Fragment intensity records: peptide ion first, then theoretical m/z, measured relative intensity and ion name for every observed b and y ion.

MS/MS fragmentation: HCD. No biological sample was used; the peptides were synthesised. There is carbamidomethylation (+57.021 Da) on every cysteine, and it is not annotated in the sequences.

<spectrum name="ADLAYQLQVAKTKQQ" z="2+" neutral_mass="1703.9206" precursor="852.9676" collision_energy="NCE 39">
<Mz>147.0764 187.0713 275.1350 300.1554 371.1925 401.7427 403.2299 465.7720 504.2776 522.3140 534.2559 632.3726 662.3144 703.4097 775.3985 802.4781 903.4570 930.5367 1043.6207 1171.6793 1334.7427 1405.7798</Mz>
<i>54 123 81 999 353 5 161 5 141 29 83 163 35 163 24 70 7 28 53 22 19 6</i>
<ann>"y1+" "b2+" "y2+" "b3+" "b4+" "y7++" "y3+" "y8++" "y4+" "y9++" "b5+" "y5+" "b6+" "y6+" "b7+" "y7+" "b8+" "y8+" "y9+" "y10+" "y11+" "y12+"</ann>
</spectrum>

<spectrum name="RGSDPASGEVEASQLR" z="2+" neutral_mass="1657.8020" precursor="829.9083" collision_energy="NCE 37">
<Mz>175.1190 288.2030 301.1619 416.1888 429.1910 478.7253 543.2465 574.3307 584.2787 671.3107 703.3734 728.3322 802.4418 857.3748 956.4432 988.5058 1075.5378 1085.4858 1146.5750 1156.5229 1243.6277 1371.6135 1484.6976 1502.7081</Mz>
<i>127 21 35 999 20 15 16 89 14 21 16 11 58 82 31 27 26 74 15 16 725 19 13 15</i>
<ann>"y1+" "y2+" "b3+" "b4+" "b9++" "b10++" "b11++" "y5+" "b6+" "b7+" "y6+" "b8+" "y7+" "b9+" "b10+" "y9+" "y10+" "b11+" "y11+" "b12+" "y12+" "b14+" "b15+" "y15+"</ann>
</spectrum>

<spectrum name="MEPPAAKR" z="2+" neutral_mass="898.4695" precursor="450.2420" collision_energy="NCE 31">
<Mz>175.1190 261.0904 271.6741 303.2139 320.2005 374.2510 445.2881 542.3409 639.3937 768.4363</Mz>
<i>52 135 230 12 999 10 46 317 461 18</i>
<ann>"y1+" "b2+" "y5++" "y2+" "y6++" "y3+" "y4+" "y5+" "y6+" "y7+"</ann>
</spectrum>

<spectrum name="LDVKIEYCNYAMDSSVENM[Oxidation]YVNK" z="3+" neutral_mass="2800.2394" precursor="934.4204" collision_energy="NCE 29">
<Mz>147.1128 229.1183 261.1557 328.1867 360.2242 456.2816 511.2548 523.2875 568.2762 569.3657 649.8079 670.3229 685.3265 698.4083 784.3658 808.3602 861.4716 913.4084 1012.4768 1021.5023 1099.5088 1135.5452 1186.5409 1298.6085 1301.5677 1369.6456 1432.6083 1503.6454</Mz>
<i>195 174 999 121 386 113 154 533 193 290 438 159 224 360 371 146 407 802 430 280 380 714 450 232 530 365 435 189</i>
<ann>"y1+" "b2+" "y2+" "b3+" "y3+" "b4+" "b8++" "y4+" "b9++" "b5+" "b10++" "y5+" "b11++" "b6+" "y6+" "b13++" "b7+" "y7+" "y8+" "b8+" "y9+" "b9+" "y10+" "b10+" "y11+" "b11+" "y12+" "y13+"</ann>
</spectrum>

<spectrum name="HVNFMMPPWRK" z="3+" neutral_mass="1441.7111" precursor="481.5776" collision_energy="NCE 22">
<Mz>147.1128 237.1346 293.6766 315.1469 342.2030 351.1775 380.6671 407.7233 473.2435 477.7198 489.2932 498.2459 586.3460 603.7992 629.2864 653.3334 683.3987 760.3269 814.4393</Mz>
<i>43 57 26 130 999 46 57 110 91 23 24 350 354 74 675 75 840 406 98</i>
<ann>"y1+" "b2+" "y4++" "b5++" "y5++" "b3+" "b6++" "y6++" "y7++" "b8++" "y3+" "b4+" "y4+" "y9++" "b5+" "y10++" "y5+" "b6+" "y6+"</ann>
</spectrum>

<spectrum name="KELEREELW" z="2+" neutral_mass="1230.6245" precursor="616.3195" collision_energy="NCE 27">
<Mz>205.0972 258.1448 318.1812 371.2289 393.2112 447.2238 457.7325 487.7507 500.2715 514.2745 552.2720 576.2664 656.3726 732.3675 785.4152 861.4101 914.4578 974.4942 1027.5419 1103.5367</Mz>
<i>428 60 174 43 17 7 238 4 358 999 2 5 21 57 27 77 146 322 220 354</i>
<ann>"y1+" "b2+" "y2+" "b3+" "b6++" "y3+" "b7++" "y7++" "b4+" "b8++" "y8++" "y4+" "b5+" "y5+" "b6+" "y6+" "b7+" "y7+" "b8+" "y8+"</ann>
</spectrum>